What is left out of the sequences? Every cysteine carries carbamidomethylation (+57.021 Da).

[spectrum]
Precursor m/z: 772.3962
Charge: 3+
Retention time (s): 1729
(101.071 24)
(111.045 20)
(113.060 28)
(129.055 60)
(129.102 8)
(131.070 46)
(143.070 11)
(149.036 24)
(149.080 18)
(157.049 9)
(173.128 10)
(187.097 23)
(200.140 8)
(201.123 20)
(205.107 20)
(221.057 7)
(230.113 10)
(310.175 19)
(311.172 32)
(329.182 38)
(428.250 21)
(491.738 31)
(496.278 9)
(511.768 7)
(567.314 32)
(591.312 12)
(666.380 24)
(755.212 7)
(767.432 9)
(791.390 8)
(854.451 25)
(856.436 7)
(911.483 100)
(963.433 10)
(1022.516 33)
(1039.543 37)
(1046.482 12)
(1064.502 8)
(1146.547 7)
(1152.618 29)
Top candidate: VTQVYAEN(+0.98)GTVLQGSTVASVYK
Assignment confidence: 99%
Bond coverage: 16 of 21 | Source protein: Serum paraoxonase/arylesterase 1 (PON1, P27169) | Protein positions: 317-338 | Residues whose order the peaks leave open: V1-T2, A6-E7, N8-G9, S19-V20, Y21-K22
Ions assigned:
m/z 911.483: y9
m/z 329.182: b3
m/z 1039.543: y10
m/z 1022.516: y10-NH3
m/z 311.172: b3-H2O
m/z 567.314: y5
m/z 1152.618: y11
m/z 854.451: y8
m/z 101.071: imm(Q)
m/z 666.380: y6
m/z 428.250: b4
m/z 201.123: b2
m/z 310.175: y2
m/z 1046.482: b10-H2O
m/z 591.312: b5
m/z 173.128: a2
m/z 963.433: b9
m/z 230.113: TQ internal
m/z 767.432: y7
m/z 496.278: y4
m/z 791.390: b7
m/z 129.102: y1-H2O
m/z 1064.502: b10
m/z 511.768: y10-NH3++
m/z 1146.547: b11-NH3

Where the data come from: The sample originates from Homo sapiens. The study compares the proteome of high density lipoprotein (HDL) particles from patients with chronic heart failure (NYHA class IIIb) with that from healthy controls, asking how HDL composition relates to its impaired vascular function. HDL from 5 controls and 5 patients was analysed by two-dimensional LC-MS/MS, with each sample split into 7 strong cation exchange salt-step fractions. Sample details: material: high density lipoprotein (HDL) particles; clinical group: healthy control; fraction: SCX salt step 2 mM; method: 2D SCX/RP LC-MS/MS, Q Exactive. Enzymatic digestion was performed using trypsin. Fragmentation by HCD.